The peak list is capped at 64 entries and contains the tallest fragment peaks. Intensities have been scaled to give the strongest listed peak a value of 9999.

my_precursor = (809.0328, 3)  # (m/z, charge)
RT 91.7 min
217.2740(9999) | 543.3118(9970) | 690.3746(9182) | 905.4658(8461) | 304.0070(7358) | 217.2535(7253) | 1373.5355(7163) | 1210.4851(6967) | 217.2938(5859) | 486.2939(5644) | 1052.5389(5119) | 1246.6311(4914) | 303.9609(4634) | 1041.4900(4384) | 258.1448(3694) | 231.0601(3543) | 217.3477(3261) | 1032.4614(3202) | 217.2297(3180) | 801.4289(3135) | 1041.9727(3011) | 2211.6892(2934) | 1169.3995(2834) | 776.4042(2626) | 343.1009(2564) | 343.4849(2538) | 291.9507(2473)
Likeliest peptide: DDIEDEHLQDYFSQFGPIEK
Match confidence: fairly confident
Mods: none
Error: +0.3 ppm
Explained intensity: 52%
Backbone bonds with an ion: 8 of 19
Species: Danio rerio
Observed mass: 2424.077 Da
Peak assignments: 231.0601: b2, 258.1448: y2-H2O, 486.2939: y4, 543.3118: y5, 690.3746: y6, 801.4289: y7-NH3, 905.4658: y8, 1032.4614: y17-H2O^2, 1041.4900: y17^2, 1052.5389: y9, 1210.4851: b10, 1373.5355: b11

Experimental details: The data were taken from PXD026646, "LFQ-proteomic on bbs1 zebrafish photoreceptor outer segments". The biological material was derived from Danio rerio. Conditions of this sample: material: photoreceptor outer segments (retina); genotype: bbs1 knockout; time: adult, 5 months; extract: sucrose gradient enriched outer segments. Digest: trypsin. Note that the data were acquired on Q Exactive HF with HCD fragmentation.